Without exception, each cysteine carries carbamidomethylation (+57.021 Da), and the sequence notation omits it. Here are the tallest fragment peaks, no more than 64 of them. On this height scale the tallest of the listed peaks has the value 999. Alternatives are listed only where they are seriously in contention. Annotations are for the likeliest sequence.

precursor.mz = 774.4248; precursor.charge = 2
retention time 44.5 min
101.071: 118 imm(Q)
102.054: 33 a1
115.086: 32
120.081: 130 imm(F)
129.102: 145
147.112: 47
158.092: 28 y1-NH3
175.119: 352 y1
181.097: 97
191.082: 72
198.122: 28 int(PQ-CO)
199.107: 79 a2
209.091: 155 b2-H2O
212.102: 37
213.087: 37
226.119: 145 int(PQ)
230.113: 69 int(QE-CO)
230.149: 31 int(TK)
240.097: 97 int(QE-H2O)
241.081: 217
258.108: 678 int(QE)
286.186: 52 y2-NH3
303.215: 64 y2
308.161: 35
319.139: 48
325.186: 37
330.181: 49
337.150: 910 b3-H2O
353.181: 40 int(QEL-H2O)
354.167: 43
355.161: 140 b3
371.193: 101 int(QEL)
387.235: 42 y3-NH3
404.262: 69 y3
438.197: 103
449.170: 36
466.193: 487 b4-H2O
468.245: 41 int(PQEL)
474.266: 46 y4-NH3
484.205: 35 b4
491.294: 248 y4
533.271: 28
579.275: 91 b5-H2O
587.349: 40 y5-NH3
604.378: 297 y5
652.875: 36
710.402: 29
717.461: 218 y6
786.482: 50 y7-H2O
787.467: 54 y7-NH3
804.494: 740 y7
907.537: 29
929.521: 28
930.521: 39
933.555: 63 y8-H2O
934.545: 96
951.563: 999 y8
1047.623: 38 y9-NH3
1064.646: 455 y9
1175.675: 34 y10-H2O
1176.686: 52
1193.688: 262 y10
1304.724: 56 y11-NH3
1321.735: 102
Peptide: EPQELFSILSTKR - secure, 99%
Modified residues: none; Molecular formula: C69H114N18O22; Precursor error: -0.3 ppm; Share of listed intensity explained: 84%; Observed mass: 1546.835 Da; Order taken from the database: E1-Q3

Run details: The sample: run type: standard. Peptide fragmentation: HCD. Origin: chemical peptide synthesis.